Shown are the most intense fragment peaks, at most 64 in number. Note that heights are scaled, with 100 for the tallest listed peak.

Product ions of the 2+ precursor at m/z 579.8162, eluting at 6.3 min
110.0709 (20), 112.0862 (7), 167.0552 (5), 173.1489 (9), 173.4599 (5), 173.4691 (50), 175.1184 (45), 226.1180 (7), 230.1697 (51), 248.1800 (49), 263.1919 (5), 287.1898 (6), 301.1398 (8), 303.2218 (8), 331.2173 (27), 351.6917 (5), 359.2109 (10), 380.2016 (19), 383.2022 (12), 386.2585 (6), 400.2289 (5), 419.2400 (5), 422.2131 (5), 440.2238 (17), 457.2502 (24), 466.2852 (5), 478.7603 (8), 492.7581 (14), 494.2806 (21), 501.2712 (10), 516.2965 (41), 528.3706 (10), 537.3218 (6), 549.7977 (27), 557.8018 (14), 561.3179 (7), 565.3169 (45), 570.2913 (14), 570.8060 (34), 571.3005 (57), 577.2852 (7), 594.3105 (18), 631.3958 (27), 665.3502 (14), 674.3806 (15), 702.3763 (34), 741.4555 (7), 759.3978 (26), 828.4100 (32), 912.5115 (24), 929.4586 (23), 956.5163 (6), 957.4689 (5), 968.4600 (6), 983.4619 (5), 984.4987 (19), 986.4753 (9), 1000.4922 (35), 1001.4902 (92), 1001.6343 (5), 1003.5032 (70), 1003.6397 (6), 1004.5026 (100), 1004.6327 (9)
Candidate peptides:
  [TMT6plex]-TYAHGPQR (very likely, 90%)
Calculated monoisotopic mass: 1157.6144 Da
Cleavages seen: 6 of 7
From protein: Putative sporulation-related protein (CTHT_0047720, G0SAT6)
Residues: 493-500
Measured neutral mass: 1157.618 Da
Peak annotations:
110.0709 imm(H)
112.0862 imm(R-NH3)
175.1184 y1
230.1697 tag ion
303.2218 a1
331.2173 b1
351.6917 b4^2
380.2016 b5^2
383.2022 y3-NH3
400.2289 y3
440.2238 y4-NH3
457.2502 y4
466.2852 a2
492.7581 b7^2
494.2806 b2
537.3218 a3
565.3169 b3
570.8060 parent-H2O^2
571.3005 parent-NH3^2
577.2852 y5-NH3
594.3105 y5
665.3502 y6
674.3806 a4
702.3763 b4
759.3978 b5
828.4100 y7

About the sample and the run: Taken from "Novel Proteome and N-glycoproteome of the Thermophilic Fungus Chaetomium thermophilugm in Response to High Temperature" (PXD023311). The biological source of the sample is Thermochaetoides thermophila. The sample: strain: CGMCC 3.17990; material: mycelium; medium: CCM medium; time: 3 days growth; temperature: 30, 50 and 55 °C mixed in one TMT set; fraction: 10. Digestion enzyme: trypsin. Mass spectrometer Q Exactive Plus, fragmentation HCD.